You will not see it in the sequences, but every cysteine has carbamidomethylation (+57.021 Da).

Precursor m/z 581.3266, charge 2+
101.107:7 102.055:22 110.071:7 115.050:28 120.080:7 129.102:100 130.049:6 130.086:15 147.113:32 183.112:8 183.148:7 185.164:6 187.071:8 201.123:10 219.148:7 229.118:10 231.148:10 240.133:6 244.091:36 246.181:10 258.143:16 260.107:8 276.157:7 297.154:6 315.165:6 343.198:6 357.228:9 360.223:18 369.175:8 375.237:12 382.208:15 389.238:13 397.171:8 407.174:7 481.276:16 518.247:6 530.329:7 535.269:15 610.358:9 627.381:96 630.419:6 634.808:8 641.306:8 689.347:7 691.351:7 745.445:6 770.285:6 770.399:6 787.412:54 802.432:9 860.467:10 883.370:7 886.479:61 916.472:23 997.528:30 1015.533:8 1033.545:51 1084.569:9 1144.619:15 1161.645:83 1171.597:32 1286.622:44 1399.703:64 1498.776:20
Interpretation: KFVCPGINVK
Chance of being right: 99%
Chemical formula: C53H88N14O13S | Theoretical neutral mass: 1160.6376 Da | Share of listed intensity explained: 60% | Measured neutral mass: 1160.639 Da
Fragment matches:
101.107 7 a1
102.055 22 ?
110.071 7 ?
115.050 28 ?
120.080 7 imm(F)
129.102 100 y1-18
130.049 6 ?
130.086 15 y1-17
147.113 32 y1
183.112 8 ?
183.148 7 ?
185.164 6 ?
187.071 8 ?
201.123 10 ?
219.148 7 ?
229.118 10 ?
231.148 10 ?
240.133 6 ?
244.091 36 ?
246.181 10 y2
258.143 16 ?
260.107 8 int(VC)
276.157 7 ?
297.154 6 ?
315.165 6 ?
343.198 6 y3-17
357.228 9 b3-18
360.223 18 y3
369.175 8 ?
375.237 12 b3
382.208 15 int(PGIN)
389.238 13 ?
397.171 8 ?
407.174 7 int(FVC)
481.276 16 int(PGINV)
518.247 6 b4-17
530.329 7 y5
535.269 15 b4
610.358 9 y6-17
627.381 96 y6
630.419 6 ?
634.808 8 ?
641.306 8 ?
689.347 7 b6
691.351 7 ?
745.445 6 ?
770.285 6 ?
770.399 6 ?
787.412 54 y7
802.432 9 b7
860.467 10 ?
883.370 7 ?
886.479 61 y8
916.472 23 b8
997.528 30 b9-18
1015.533 8 b9
1033.545 51 y9
1084.569 9 ?
1144.619 15 ?
1161.645 83 precursor
1171.597 32 ?
1286.622 44 ?
1399.703 64 ?
1498.776 20 ?

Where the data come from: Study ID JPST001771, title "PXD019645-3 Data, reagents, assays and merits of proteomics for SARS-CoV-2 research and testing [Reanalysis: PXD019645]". Cleavage enzyme: trypsin. Recorded on Orbitrap Fusion Lumos.